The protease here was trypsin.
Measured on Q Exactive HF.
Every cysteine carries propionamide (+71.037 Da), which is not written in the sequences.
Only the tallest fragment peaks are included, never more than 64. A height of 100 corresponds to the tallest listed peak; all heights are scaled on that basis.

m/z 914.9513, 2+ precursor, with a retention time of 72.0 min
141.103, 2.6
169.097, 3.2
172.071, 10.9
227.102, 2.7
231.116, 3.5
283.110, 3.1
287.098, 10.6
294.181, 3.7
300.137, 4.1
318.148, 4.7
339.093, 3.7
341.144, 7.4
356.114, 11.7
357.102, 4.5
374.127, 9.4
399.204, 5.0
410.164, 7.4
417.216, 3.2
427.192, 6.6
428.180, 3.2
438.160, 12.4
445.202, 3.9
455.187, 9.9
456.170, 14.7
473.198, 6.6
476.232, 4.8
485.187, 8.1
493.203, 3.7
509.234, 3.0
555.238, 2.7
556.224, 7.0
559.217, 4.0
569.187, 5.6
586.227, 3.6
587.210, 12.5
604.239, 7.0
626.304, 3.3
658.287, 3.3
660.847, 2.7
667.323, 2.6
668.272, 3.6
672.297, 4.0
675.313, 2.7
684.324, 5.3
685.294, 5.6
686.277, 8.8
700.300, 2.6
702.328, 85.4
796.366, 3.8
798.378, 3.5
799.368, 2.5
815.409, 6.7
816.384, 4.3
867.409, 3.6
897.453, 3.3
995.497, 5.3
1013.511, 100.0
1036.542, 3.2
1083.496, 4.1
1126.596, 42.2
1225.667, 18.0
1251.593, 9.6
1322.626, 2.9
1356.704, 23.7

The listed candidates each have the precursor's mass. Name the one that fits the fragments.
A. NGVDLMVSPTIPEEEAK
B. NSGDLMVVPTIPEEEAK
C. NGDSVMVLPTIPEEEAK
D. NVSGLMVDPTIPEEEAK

NGDSVMVLPTIPEEEAK, option C. Matching the b and y ions to the spectrum gives 6 for A, 6 for B, 13 for C and 5 for D.

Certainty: firm
Ions assigned: 476.232: y4, 702.328: y6, 815.409: y7, 1013.511: y9, 1126.596: y10, 1225.667: y11, 1356.704: y12, 172.071: b2, 287.098: b3, 374.127: b4, 473.198: b5, 604.239: b6, 816.384: b8, 684.324: y6-H2O, 995.497: y9-H2O, 357.102: b4-NH3, 455.187: b5-H2O, 456.170: b5-NH3, 586.227: b6-H2O, 587.210: b6-NH3, 685.294: b7-H2O, 686.277: b7-NH3, 798.378: b8-H2O, 799.368: b8-NH3, 445.202: a5, 227.102: PE internal, 231.116: VM internal, 300.137: SVM-H2O internal, 318.148: SVM internal, 417.216: SVMV internal, 485.187: PEEE internal, 556.224: PEEEA internal, 667.323: PTIPEE internal